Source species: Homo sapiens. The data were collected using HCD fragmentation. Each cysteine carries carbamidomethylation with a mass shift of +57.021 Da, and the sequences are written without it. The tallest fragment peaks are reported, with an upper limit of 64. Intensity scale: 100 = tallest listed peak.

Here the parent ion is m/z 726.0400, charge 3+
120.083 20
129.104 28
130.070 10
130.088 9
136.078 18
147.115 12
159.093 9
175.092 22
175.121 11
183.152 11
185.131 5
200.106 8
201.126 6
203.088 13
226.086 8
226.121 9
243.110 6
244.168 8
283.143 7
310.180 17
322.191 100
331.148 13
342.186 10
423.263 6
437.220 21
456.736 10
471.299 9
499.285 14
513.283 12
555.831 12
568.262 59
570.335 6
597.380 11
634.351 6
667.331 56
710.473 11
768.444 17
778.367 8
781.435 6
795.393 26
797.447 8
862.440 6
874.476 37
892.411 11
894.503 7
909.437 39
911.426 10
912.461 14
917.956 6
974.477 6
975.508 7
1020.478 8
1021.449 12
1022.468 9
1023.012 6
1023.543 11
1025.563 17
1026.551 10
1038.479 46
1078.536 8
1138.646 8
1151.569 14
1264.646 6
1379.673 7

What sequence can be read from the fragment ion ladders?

Precursor m/z 726.0400 at 3+ works out to 2175.098 Da neutral mass.

y ladder (C-terminus first), start = water + proton (19.018):
y1 175.121: +156.103 = R
y2 322.191: +147.070 = F
y3 437.220: +115.029 = D
y4 568.262: +131.042 = M
y5 667.331: +99.069 = V
y6 795.393: +128.062 = Q
y7 909.437: +114.044 = N
y8 1038.479: +129.042 = E
y9 1151.569: +113.090 = L/I
y10 1264.646: +113.077 = L/I
y11 1379.673: +115.027 = D
From the final y ion to the whole peptide (MH+): 796.43 = a gap, left open

b ladder, read from the N-terminal end, beginning with a proton (1.007):
b? 797.447: +796.440 = a gap, left open
b? 1025.563: +228.116 = a gap consistent with D + L/I, or E + V
b? 1138.646: +113.083 = L/I

These steps get as far as <796.440>DLLENQVMDFR, leaving the gaps open. L = Leu or Ile.

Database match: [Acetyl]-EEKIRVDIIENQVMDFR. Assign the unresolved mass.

796.440 Da is [Acetyl]-EEKIRV, whose residues add up to 796.444.
Total: 2175.099 Da calculated, 2175.098 Da from the precursor.

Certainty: 90%
Annotated peaks: 120.08 F immonium | 175.12 y1 | 243.11 internal-NQ | 322.19 y2 | 437.22 y3 | 456.74 b7^2 | 513.28 b8^2 | 568.26 y4 | 634.35 b10^2 | 667.33 y5 | 778.37 y6-17 | 795.39 y6 | 797.45 b6 | 874.48 y14^2 | 892.41 y7-17 | 909.44 y7 | 1020.48 y8-18 | 1021.45 y8-17 | 1025.56 b8 | 1038.48 y8 | 1138.65 b9 | 1151.57 y9 | 1264.65 y10 | 1379.67 y11